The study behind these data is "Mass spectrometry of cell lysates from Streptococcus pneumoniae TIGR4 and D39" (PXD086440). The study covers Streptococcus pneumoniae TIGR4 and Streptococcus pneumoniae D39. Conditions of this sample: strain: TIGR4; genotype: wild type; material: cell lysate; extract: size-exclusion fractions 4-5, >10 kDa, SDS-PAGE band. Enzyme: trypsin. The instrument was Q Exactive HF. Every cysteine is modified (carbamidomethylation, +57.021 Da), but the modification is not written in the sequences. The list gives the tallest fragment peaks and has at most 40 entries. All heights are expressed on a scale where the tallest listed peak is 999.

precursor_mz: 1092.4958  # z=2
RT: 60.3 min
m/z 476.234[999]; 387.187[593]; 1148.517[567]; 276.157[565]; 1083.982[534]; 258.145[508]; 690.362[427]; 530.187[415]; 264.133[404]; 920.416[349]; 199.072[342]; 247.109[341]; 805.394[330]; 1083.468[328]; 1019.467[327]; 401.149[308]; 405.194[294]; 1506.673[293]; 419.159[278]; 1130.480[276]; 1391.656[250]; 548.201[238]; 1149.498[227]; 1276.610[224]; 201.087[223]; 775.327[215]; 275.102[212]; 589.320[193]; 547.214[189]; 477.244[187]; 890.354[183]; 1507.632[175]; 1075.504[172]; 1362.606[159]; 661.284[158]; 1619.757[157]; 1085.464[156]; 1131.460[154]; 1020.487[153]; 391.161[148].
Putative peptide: QYGSELDDKEVDDTIAEEK
Posterior probability: 99%
Chemical formula: C91H142N22O40
Explained intensity: 71%
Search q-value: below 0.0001
Species: Streptococcus pneumoniae
Order not fixed by the main ion series: Q1-E5, E10-V11, E18-K19
Marked peaks: int(AE) = 201.087, y2-H2O = 258.145, a2 = 264.133, b2-NH3 = 275.102, y2 = 276.157, y3-H2O = 387.187, y3 = 405.194, b4-NH3 = 419.159, y4 = 476.234, b5-H2O = 547.214, b5-NH3 = 548.201, y5 = 589.320, b6-NH3 = 661.284, y6 = 690.362, b7-H2O = 775.327, y7 = 805.394, b8-H2O = 890.354, y8 = 920.416, y18-H2O++ = 1019.467, p-NH3++ = 1083.982, y10 = 1148.517, y11 = 1276.610, y12 = 1391.656, y13 = 1506.673, y14 = 1619.757